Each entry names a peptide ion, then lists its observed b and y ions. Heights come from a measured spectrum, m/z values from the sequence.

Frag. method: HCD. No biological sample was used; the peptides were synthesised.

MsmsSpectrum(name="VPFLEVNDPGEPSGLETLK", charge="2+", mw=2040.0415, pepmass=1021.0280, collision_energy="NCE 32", peaks=[(1127.594,100,"y11"),(844.477,67,"y8"),(586.324,51,"b5"),(487.264,44,"y9^2"),(344.197,31,"b3"),(197.128,28,"b2"),(914.462,23,"b8"),(457.281,19,"b4"),(1356.664,16,"y13"),(685.392,13,"b6"),(361.245,12,"y3"),(490.287,11,"y4"),(1455.733,11,"y14"),(1242.621,10,"y12"),(660.393,9,"y6"),(1197.579,8,"b11"),(147.113,7,"y1"),(1584.775,7,"y15"),(260.197,6,"y2"),(799.435,6,"b7"),(1030.542,6,"y10"),(973.520,4,"y9"),(603.371,3,"y5"),(747.425,3,"y7"),(971.494,3,"y18^2"),(1697.859,3,"y16"),(564.301,2,"y11^2"),(1438.685,2,"b14"),(1844.928,2,"y17"),(1068.536,1,"b10")])

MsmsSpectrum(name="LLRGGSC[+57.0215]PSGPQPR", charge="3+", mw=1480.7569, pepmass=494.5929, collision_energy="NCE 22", peaks=[(369.698,100,"y7^2"),(744.382,66,"b7"),(738.389,62,"y7"),(554.305,51,"y5"),(497.283,48,"y4"),(372.695,25,"b7^2"),(641.337,23,"y6"),(464.737,21,"b9^2"),(493.248,13,"b10^2"),(249.145,12,"y4^2"),(272.172,10,"y2"),(277.656,9,"y5^2"),(421.221,9,"b8^2"),(584.352,9,"b6"),(985.488,6,"b10"),(628.302,5,"y12^2"),(928.467,5,"b9"),(449.714,4,"y8^2"),(605.803,4,"b12^2"),(227.175,2,"b2"),(383.277,2,"b3"),(400.230,2,"y3"),(684.844,2,"y13^2")])

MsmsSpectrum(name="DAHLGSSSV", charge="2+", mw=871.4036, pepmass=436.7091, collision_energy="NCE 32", peaks=[(324.130,100,"b3"),(118.086,64,"y1"),(437.214,40,"b4"),(205.118,33,"y2"),(494.236,31,"b5"),(581.268,26,"b6"),(668.300,12,"b7"),(755.332,7,"b8"),(187.071,1,"b2"),(291.138,1,"b6^2"),(292.150,1,"y3")])

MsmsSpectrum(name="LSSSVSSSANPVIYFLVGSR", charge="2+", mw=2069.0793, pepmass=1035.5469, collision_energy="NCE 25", peaks=[(1150.662,100,"y10"),(1596.838,54,"y15"),(841.457,49,"y7"),(1264.705,46,"y11"),(319.172,31,"y3"),(1335.742,28,"y12"),(1422.774,25,"y13"),(1509.806,23,"y14"),(920.432,22,"b10"),(954.541,19,"y8"),(678.393,18,"y6"),(418.241,13,"y4"),(531.325,13,"y5"),(474.256,11,"b5"),(1229.637,10,"b13"),(806.389,6,"b9"),(1116.553,6,"b12"),(561.288,5,"b6"),(935.489,5,"y18^2"),(1053.609,5,"y9"),(262.151,4,"y2"),(375.187,4,"b4"),(648.320,4,"b7"),(735.352,4,"b8"),(848.457,4,"y16^2"),(1695.906,4,"y16"),(175.119,2,"y1"),(201.123,2,"b2"),(798.923,2,"y15^2"),(891.973,2,"y17^2"),(1392.701,2,"b14"),(1539.769,2,"b15"),(1751.921,2,"b17"),(979.005,1,"y19^2")])

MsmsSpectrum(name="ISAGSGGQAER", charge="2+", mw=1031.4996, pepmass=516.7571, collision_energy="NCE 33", peaks=[(832.391,100,"y9"),(919.423,90,"y10"),(761.354,83,"y8"),(617.300,52,"y6"),(201.123,51,"b2"),(704.332,40,"y7"),(175.119,20,"y1"),(560.279,20,"y5"),(416.699,17,"y9^2"),(375.199,13,"y3"),(460.215,13,"y10^2"),(272.160,8,"b3"),(352.670,7,"y7^2"),(503.257,7,"y4")])

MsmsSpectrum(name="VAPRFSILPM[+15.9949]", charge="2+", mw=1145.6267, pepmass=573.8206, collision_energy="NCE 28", peaks=[(263.106,100,"y2"),(884.535,62,"b8"),(771.451,6,"b7"),(166.053,5,"y1"),(376.190,5,"y3"),(976.528,3,"y8"),(171.113,2,"b2"),(488.768,2,"y8^2")])

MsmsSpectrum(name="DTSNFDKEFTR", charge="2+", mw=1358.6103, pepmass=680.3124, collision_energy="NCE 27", peaks=[(622.799,100,"y10^2"),(572.275,88,"y9^2"),(795.400,50,"y6"),(942.468,38,"y7"),(217.082,25,"b2"),(423.235,25,"y3"),(528.759,25,"y8^2"),(552.278,25,"y4"),(1143.543,25,"y9"),(175.119,12,"y1"),(1056.511,12,"y8")])

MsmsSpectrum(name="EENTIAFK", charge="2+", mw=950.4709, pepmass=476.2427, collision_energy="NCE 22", peaks=[(365.218,100,"y3"),(478.302,42,"y4"),(693.393,40,"y6"),(294.181,33,"y2"),(147.113,22,"y1"),(579.350,22,"y5"),(259.092,10,"b2"),(347.200,9,"y6^2"),(822.436,3,"y7"),(474.183,1,"b4")])

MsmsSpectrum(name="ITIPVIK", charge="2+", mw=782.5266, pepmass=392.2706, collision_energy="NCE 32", peaks=[(456.318,100,"y4"),(260.197,41,"y2"),(215.139,22,"b2"),(670.450,22,"y6"),(569.402,19,"y5"),(147.113,16,"y1"),(359.265,5,"y3"),(228.663,3,"y4^2"),(328.223,3,"b3")])

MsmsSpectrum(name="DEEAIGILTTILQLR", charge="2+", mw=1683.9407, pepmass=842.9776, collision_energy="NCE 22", peaks=[(1127.715,100,"y10"),(957.609,65,"y8"),(445.157,55,"b4"),(844.525,41,"y7"),(728.346,39,"b7"),(558.241,29,"b5"),(615.262,28,"b6"),(529.346,20,"y4"),(743.477,20,"y6"),(1240.799,17,"y11"),(416.262,16,"y3"),(841.430,16,"b8"),(374.119,15,"b3"),(288.203,14,"y2"),(1070.693,14,"y9"),(642.430,13,"y5"),(942.478,12,"b9"),(245.077,10,"b2"),(175.119,6,"y1"),(1311.836,6,"y12"),(620.903,3,"y11^2"),(1156.610,3,"b11"),(1269.694,2,"b12")])

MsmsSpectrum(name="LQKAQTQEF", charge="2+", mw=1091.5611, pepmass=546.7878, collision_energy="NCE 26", peaks=[(851.426,100,"y7"),(242.150,66,"b2"),(464.248,47,"b8^2"),(798.447,43,"b7"),(166.086,40,"y1"),(569.341,31,"b5"),(295.129,24,"y2"),(524.235,20,"y4"),(927.489,20,"b8"),(979.484,16,"y8"),(399.727,15,"b7^2"),(670.388,13,"b6"),(423.187,11,"y3"),(441.282,10,"b4"),(723.331,9,"y6"),(490.246,8,"y8^2"),(370.245,7,"b3"),(335.698,1,"b6^2")])

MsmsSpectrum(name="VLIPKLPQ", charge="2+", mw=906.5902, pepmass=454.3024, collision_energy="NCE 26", peaks=[(582.361,100,"y5"),(213.160,79,"b2"),(244.129,38,"y2"),(695.445,35,"y6"),(348.226,11,"y6^2"),(357.213,11,"y3"),(291.684,8,"y5^2"),(326.244,6,"b3"),(808.529,4,"y7"),(485.308,3,"y4"),(664.476,2,"b6"),(147.076,1,"y1")])

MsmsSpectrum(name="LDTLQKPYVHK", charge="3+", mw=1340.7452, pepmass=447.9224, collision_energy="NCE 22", peaks=[(557.324,100,"y9^2"),(614.838,86,"y10^2"),(229.118,27,"b2"),(506.801,12,"y8^2"),(643.356,11,"y5"),(450.259,8,"y7^2"),(330.166,5,"b3"),(322.182,4,"y5^2"),(147.113,3,"y1"),(771.451,3,"y6"),(284.172,2,"y2"),(386.229,2,"y6^2"),(598.327,2,"b10^2"),(899.510,2,"y7"),(443.250,1,"b4"),(546.303,1,"y4"),(571.309,1,"b5")])

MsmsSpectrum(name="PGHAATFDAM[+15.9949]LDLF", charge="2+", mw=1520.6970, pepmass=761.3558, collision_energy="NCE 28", peaks=[(622.274,100,"b12^2"),(508.219,28,"b10^2"),(1243.541,14,"b12"),(279.170,11,"y2"),(434.701,8,"b9^2"),(678.816,8,"b13^2"),(868.395,8,"b9"),(1015.430,8,"b10"),(434.215,7,"b5"),(564.761,7,"b11^2"),(797.358,7,"b8"),(166.086,5,"y1"),(535.262,5,"b6"),(682.331,5,"b7"),(363.178,4,"b4"),(1128.514,4,"b11"),(292.140,2,"b3"),(1356.625,1,"b13")])